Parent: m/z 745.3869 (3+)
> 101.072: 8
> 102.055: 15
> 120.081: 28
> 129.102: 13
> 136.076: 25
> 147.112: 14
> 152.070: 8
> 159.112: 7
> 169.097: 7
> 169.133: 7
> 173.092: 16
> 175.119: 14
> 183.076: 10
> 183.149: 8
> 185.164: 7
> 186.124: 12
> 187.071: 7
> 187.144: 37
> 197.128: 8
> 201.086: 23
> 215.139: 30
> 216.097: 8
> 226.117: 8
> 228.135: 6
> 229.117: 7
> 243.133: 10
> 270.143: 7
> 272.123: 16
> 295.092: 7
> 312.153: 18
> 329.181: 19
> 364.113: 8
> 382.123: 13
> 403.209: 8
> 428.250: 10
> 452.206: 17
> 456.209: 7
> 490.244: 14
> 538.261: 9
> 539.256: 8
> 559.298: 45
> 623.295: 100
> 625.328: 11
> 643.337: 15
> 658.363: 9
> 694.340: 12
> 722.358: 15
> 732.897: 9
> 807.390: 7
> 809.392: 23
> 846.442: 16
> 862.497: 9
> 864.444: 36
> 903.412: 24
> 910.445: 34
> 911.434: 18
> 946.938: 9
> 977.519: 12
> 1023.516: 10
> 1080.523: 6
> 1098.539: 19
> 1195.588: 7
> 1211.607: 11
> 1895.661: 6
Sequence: TLNVTNPATGELLTSVPFM[Oxidation]GR, confident, 99%
PTMs: oxidation on M19 | Elemental formula: C97H160N26O32S | Theoretical neutral mass: 2233.1413 Da | Precursor error: -1.1 ppm | Share of listed intensity explained: 58% | Bond coverage: 11 of 20 | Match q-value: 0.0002
Peak assignments:
175.119 → y(1)
623.295 → y(5)
312.153 → y(5)(2+)
722.358 → y(6)
809.392 → y(7)
910.445 → y(8)
1023.516 → y(9)
215.139 → b(2)
329.181 → b(3)
428.250 → b(4)
643.337 → b(6)
1098.539 → b(11)
1211.607 → b(12)
559.298 → y(5)-CH4SO
658.363 → y(6)-CH4SO
846.442 → y(8)-CH4SO
197.128 → b(2)-H2O
625.328 → b(6)-H2O
1080.523 → b(11)-H2O
187.144 → a(2)
169.097 → int PA
173.092 → int AT
187.071 → int GE
216.097 → int TN
228.135 → int LN
243.133 → int EL
270.143 → int PAT
456.209 → int PATGE
102.055 → immonium E
120.081 → immonium F

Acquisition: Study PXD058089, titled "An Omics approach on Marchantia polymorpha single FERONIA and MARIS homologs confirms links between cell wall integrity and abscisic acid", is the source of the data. The biological material was derived from Marchantia polymorpha. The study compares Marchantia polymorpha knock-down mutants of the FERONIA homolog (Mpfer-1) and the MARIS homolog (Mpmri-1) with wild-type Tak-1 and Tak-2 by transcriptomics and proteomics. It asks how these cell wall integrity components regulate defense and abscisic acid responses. The sample: run type: fraction series; material: thallus with rhizoids; pooled conditions: Tak-1, Tak-2, Mpfer-1, Mpmri-1; extract: strong cation exchange fractionation; fraction: SCX fraction 6. Proteolysis was carried out with trypsin. Spectra from Q Exactive Plus, fragmentation method HCD.